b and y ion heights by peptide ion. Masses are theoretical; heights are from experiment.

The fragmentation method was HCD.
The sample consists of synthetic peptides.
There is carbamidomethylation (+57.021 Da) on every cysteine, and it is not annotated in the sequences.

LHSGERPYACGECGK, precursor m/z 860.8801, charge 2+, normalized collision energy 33
147.113;0.110 <y1>
204.134;0.290 <y2>
251.150;1.000 <b2>
338.182;0.170 <b3>
364.165;0.750 <y3>
493.208;0.060 <y4>
524.246;0.070 <b5>
550.229;0.220 <y5>
614.780;0.040 <b11^2>
679.301;0.140 <b12^2>
680.347;0.250 <b6>
710.260;0.190 <y6>
735.809;0.350 <y13^2>
759.317;0.120 <b13^2>
781.297;0.140 <y7>
787.827;0.140 <b14^2>
804.338;0.560 <y14^2>
940.464;0.110 <b8>
1011.501;0.150 <b9>
1041.413;0.230 <y9>
1171.531;0.090 <b10>
1197.514;0.080 <y10>
1228.553;0.100 <b11>
1357.595;0.350 <b12>
1383.578;0.130 <y12>
1470.610;0.590 <y13>
1517.626;0.050 <b13>
1574.647;0.040 <b14>

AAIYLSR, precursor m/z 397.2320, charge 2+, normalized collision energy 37
143.081;0.150 <b2>
175.119;0.600 <y1>
256.166;0.030 <b3>
262.151;0.180 <y2>
375.235;0.420 <y3>
538.298;1.000 <y4>
651.382;0.240 <y5>
722.420;0.040 <y6>

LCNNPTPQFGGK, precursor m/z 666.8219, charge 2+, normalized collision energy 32
147.113;0.080 <y1>
204.134;0.070 <y2>
261.156;0.230 <y3>
274.122;0.480 <b2>
388.165;0.070 <b3>
408.224;0.270 <y4>
416.222;0.070 <y8^2>
502.208;0.120 <b4>
536.283;0.040 <y5>
610.280;0.030 <y11^2>
633.336;0.930 <y6>
734.383;0.160 <y7>
831.436;1.000 <y8>
945.479;0.190 <y9>
1059.522;0.320 <y10>

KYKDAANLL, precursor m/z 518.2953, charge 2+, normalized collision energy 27
132.102;0.240 <y1>
245.186;0.450 <y2>
292.166;0.130 <b2>
339.184;0.020 <b6^2>
359.229;0.040 <y3>
396.206;0.270 <b7^2>
420.261;0.070 <b3>
452.748;0.820 <b8^2>
535.287;0.090 <b4>
606.325;0.110 <b5>
677.362;0.310 <b6>
744.425;0.150 <y7>
791.405;1.000 <b7>
904.489;0.390 <b8>
907.488;0.240 <y8>

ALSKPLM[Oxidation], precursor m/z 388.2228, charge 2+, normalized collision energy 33
166.053;0.220 <y1>
185.128;0.110 <b2>
279.137;0.110 <y2>
296.162;0.010 <y5^2>
376.190;1.000 <y3>
504.285;0.070 <y4>
591.317;0.430 <y5>
704.401;0.040 <y6>

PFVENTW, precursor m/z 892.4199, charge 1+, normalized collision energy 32
205.097;0.070 <y1>
245.128;1.000 <b2>
306.145;0.150 <y2>
344.197;0.380 <b3>
473.239;0.430 <b4>
587.282;0.130 <b5>
688.330;0.130 <b6>

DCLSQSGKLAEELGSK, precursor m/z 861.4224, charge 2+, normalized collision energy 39
147.113;0.420 <y1>
234.145;0.220 <y2>
276.065;1.000 <b2>
291.166;0.350 <y3>
389.149;0.130 <b3>
404.250;0.260 <y4>
476.181;0.110 <b4>
533.293;0.120 <y5>
662.336;0.130 <y6>
733.373;0.200 <y7>
846.457;0.170 <y8>
1118.605;0.150 <y11>
1333.696;0.130 <y13>

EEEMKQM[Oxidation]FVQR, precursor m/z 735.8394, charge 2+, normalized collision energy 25
175.119;0.333 <y1>
303.178;0.333 <y2>
388.135;0.667 <b3>
542.276;1.000 <y8^2>
606.797;1.000 <y9^2>
671.318;0.333 <y10^2>
696.350;0.333 <y5>
824.408;1.000 <y6>
952.503;0.667 <y7>

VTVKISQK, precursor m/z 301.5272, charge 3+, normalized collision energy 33
138.089;0.040 <y2^2>
147.113;0.450 <y1>
201.123;0.220 <b2>
275.171;0.140 <y2>
302.195;0.130 <y5^2>
351.729;0.040 <y6^2>
362.203;1.000 <y3>
475.287;0.800 <y4>
603.382;0.660 <y5>
702.451;0.050 <y6>